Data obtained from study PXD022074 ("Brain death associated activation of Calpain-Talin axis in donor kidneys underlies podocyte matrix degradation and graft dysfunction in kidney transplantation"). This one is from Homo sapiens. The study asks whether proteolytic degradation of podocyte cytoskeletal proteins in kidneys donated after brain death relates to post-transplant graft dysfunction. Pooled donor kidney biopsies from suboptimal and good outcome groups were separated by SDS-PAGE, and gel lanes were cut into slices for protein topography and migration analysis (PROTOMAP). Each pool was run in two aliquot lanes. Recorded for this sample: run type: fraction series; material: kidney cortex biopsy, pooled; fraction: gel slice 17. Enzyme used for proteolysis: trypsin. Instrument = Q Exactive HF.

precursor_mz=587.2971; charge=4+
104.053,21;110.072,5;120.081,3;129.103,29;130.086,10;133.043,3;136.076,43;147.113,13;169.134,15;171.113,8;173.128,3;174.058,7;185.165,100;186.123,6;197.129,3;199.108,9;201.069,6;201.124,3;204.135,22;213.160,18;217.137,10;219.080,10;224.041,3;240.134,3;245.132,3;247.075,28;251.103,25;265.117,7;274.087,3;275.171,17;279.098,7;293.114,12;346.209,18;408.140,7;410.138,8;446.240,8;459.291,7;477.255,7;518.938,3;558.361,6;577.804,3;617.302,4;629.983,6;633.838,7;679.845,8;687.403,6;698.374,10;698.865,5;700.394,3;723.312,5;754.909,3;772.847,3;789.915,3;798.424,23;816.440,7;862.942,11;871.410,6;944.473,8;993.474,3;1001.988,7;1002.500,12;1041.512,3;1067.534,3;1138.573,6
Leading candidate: VIMDYESLEKANHEEVLAAGK
Confidence: secure
Modifications: none
Formula: C102H164N26O35S
Calculated mass: 2345.1573 Da
Error: +0.8 ppm
Bond coverage: 19 of 20
Protein match: Purine nucleoside phosphorylase (PNP, P00491)
Residues: 245-265
Precursor neutral mass: 2345.159 Da
Peak identities:
104.053,21 imm M;110.072,5 imm H;120.081,3 unknown;129.103,29 y1-H2O+;130.086,10 y1-NH3+;133.043,3 unknown;136.076,43 imm Y;147.113,13 y1+;169.134,15 unknown;171.113,8 unknown;173.128,3 int. SL-CO;174.058,7 unknown;185.165,100 a2+;186.123,6 y2-H2O+;197.129,3 unknown;199.108,9 unknown;201.069,6 unknown;201.124,3 int. SL;204.135,22 y2+;213.160,18 b2+;217.137,10 int. IM-CO;219.080,10 int. MD-CO;224.041,3 unknown;240.134,3 unknown;245.132,3 int. IM;247.075,28 int. MD;251.103,25 int. DY-CO;265.117,7 int. YE-CO;274.087,3 unknown;275.171,17 y3+;279.098,7 int. DY;293.114,12 int. YE;346.209,18 y4+;408.140,7 int. DYE;410.138,8 int. MDY;446.240,8 unknown;459.291,7 y5+;477.255,7 y9++;518.938,3 unknown;558.361,6 y6+;577.804,3 unknown;617.302,4 unknown;629.983,6 y17+++;633.838,7 y12++;679.845,8 unknown;687.403,6 y7+;698.374,10 y13++;698.865,5 unknown;700.394,3 unknown;723.312,5 unknown;754.909,3 y14++;772.847,3 unknown;789.915,3 y15-NH3++;798.424,23 y15++;816.440,7 y8+;862.942,11 y16++;871.410,6 unknown;944.473,8 y17++;993.474,3 y18-NH3++;1001.988,7 y18++;1002.500,12 unknown;1041.512,3 unknown;1067.534,3 y10+;1138.573,6 y11+